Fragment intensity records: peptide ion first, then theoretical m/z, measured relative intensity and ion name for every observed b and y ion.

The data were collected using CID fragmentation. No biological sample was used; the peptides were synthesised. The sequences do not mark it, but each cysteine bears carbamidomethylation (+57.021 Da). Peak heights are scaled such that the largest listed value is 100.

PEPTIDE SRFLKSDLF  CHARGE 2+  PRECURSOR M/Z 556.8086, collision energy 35
166.086	4 = y1
244.140	8 = b2
279.170	16 = y2
305.166	1 = y5++
360.214	6 = b6++
391.209	16 = b3
394.197	2 = y3
417.727	35 = b7++
435.242	1 = y7++
474.269	100 = b8++
481.229	3 = y4
504.293	85 = b4
513.293	3 = y8++
609.324	8 = y5
632.388	54 = b5
719.420	7 = b6
722.408	3 = y6
834.447	31 = b7
869.477	7 = y7
947.531	9 = b8
1025.578	1 = y8

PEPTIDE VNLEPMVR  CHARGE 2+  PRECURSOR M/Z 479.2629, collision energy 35
175.119	3 = y1
214.119	31 = b2
251.644	1 = y4++
274.187	2 = y2
316.165	1 = y5++
327.203	15 = b3
372.707	4 = y6++
405.228	2 = y3
429.729	10 = y7++
456.245	36 = b4
502.281	100 = y4
553.298	1 = b5
631.323	41 = y5
684.339	1 = b6
744.407	69 = y6
783.407	4 = b7
858.450	4 = y7

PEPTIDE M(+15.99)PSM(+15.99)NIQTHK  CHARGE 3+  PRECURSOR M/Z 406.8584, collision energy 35
147.113	8 = y1
193.113	2 = y3++
245.095	14 = b2
257.143	6 = y4++
284.172	4 = y2
313.685	100 = y5++
370.706	86 = y6++
444.224	18 = y7++
479.163	32 = b4
487.740	61 = y8++
513.278	39 = y4
536.266	71 = y9++
536.731	71 = b9++
593.206	19 = b5
626.362	4 = y5
706.290	3 = b6
740.405	1 = y6
834.348	1 = b7
887.440	1 = y7
935.396	1 = b8